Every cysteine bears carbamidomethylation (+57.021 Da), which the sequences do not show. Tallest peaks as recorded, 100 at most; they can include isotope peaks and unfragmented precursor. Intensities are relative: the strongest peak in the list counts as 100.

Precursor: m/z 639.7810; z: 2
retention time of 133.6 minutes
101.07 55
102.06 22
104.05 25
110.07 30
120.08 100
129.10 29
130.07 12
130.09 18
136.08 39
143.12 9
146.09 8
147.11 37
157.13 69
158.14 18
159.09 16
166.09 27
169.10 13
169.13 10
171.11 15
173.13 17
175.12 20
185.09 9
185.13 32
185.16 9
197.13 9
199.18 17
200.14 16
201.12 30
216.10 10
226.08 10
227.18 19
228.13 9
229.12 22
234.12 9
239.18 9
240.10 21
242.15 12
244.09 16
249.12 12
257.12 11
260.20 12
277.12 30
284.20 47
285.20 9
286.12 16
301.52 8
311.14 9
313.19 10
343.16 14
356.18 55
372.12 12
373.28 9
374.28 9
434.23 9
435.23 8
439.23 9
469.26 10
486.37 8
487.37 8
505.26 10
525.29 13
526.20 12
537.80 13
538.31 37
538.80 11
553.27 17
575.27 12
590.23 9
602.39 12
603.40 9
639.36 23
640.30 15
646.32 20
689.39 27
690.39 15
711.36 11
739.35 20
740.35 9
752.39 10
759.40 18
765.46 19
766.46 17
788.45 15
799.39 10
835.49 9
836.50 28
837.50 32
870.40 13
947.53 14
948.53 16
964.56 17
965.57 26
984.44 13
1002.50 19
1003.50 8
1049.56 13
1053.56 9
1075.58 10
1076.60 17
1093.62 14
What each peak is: 166.09 y1 +F | 439.23 b4 | 553.27 b5 +N | 739.35 b6 +W | 870.40 b7 +M | 984.44 b8 +N | 277.12 y2-H2O | 711.36 a6 | 102.06 imm(E) | 104.05 imm(M) | 110.07 imm(H) | 120.08 imm(F) | 159.09 imm(W)
Putative IDs: {"STLHNWMNEF": "good, 85%"}
Mods: none
Calculated mass: 1277.5499 Da
Bond coverage: 6 of 9
Precursor neutral mass: 1277.547 Da
Peptide ends: one end was not made by the enzyme
Stretches of unproven order: S1-H4

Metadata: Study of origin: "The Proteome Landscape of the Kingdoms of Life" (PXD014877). Recorded for this sample: organism: Gallus gallus; fraction: high-pH fraction 7. The digesting enzyme was trypsin. Instrument: Q Exactive; fragmentation: HCD.